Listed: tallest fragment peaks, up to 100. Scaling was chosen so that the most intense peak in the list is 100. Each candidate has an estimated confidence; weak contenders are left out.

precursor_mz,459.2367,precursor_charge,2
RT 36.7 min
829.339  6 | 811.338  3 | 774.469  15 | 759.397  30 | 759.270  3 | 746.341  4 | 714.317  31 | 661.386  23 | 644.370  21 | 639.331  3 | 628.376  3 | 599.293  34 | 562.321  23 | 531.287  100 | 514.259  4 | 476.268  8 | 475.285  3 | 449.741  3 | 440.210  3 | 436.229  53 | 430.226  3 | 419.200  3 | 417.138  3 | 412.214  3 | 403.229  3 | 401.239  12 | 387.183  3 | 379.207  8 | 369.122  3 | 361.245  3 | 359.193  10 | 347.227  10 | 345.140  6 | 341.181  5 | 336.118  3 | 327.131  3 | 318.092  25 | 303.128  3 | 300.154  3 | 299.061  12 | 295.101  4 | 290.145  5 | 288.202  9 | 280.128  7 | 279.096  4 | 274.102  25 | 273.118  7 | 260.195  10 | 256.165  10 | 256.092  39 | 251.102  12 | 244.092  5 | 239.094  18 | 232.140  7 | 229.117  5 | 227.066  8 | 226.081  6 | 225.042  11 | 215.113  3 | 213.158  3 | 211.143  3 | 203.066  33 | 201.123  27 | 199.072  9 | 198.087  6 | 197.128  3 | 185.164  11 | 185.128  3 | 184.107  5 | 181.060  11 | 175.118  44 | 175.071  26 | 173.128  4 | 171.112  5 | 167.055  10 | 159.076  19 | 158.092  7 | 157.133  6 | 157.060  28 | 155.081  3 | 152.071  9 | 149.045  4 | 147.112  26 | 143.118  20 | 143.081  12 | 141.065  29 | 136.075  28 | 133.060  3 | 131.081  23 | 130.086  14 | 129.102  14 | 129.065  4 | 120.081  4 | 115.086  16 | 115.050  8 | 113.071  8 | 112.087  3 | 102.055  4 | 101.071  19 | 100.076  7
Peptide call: GTDIAGIDR
Certainty: 99%
Modified residues: none
Chemical formula: C37H64N12O15
Intensity explained: 31%
Bonds covered: 6 of 8
Taxon: Marchantia polymorpha
Order taken from the database: G1-T2, A5-G6
Peak labels: y1 175.118; y2 290.145; y3 403.229; y5 531.287; y6 644.370; y7 759.397; b2 159.076; b3 274.102; b4 387.183; y1-NH3 158.092; y2-NH3 273.118; y5-NH3 514.259; b2-H2O 141.065; b3-H2O 256.092; b5-H2O 440.210; a2 131.081; a4 359.193; internal DIA 300.154; imm. R-NH3 112.087
Likely also present: SDDYGFGR (2+, m/z 458.69): b2 203.066; y2 232.140; b3 318.092; y3 379.207; y4 436.229; y5 599.293; y6 714.317; y7 829.339

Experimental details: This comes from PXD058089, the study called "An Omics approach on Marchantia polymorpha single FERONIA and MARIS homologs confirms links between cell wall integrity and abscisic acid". The sample analysed here came from Marchantia polymorpha. Sample details: run type: fraction series; material: thallus with rhizoids; pooled conditions: Tak-1, Tak-2, Mpfer-1, Mpmri-1; extract: strong cation exchange fractionation; fraction: SCX fraction 5. The peptides result from digestion with trypsin. These are HCD spectra acquired on Q Exactive Plus.